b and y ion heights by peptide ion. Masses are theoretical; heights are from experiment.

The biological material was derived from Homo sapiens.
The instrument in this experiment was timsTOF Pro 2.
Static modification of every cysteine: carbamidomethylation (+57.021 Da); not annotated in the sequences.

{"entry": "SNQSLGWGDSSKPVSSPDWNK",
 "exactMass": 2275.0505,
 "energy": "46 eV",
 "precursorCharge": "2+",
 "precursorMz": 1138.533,
 "peakList": [[447.235, 887, "y3"], [659.315, 999, "y5"], [773.358, 805, "b7"], [833.379, 731, "y7"], [932.447, 529, "y8"], [1331.659, 440, "y12"]]}

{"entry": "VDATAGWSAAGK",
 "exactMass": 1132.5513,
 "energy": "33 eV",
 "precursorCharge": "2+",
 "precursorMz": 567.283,
 "peakList": [[275.171, 767, "y3"], [286.140, 875, "b3"], [387.187, 689, "b4"], [515.246, 999, "b6"], [619.320, 891, "y6"], [676.341, 627, "y7"], [747.378, 449, "y8"], [848.426, 899, "y9"], [859.394, 937, "b9"], [919.463, 542, "y10"], [930.432, 899, "b10"], [1034.490, 410, "y11"]]}

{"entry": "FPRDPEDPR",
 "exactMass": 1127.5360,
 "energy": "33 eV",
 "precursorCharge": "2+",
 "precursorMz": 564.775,
 "peakList": [[272.172, 999, "y2"], [401.230, 311, "b3"], [516.241, 348, "y4"], [516.257, 180, "b4"], [613.294, 155, "y5"], [613.309, 95, "b5"], [742.352, 108, "b6"], [857.379, 257, "b7"], [884.422, 132, "y7"]]}

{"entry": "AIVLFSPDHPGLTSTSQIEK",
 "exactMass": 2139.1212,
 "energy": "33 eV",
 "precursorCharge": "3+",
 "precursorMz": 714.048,
 "peakList": [[284.197, 928, "b3"], [397.281, 898, "b4"], [798.897, 684, "y15 2+"], [872.431, 999, "y16 2+"], [928.973, 928, "y17 2+"], [978.507, 719, "y18 2+"], [1063.563, 719, "y10"], [1160.616, 725, "y11"]]}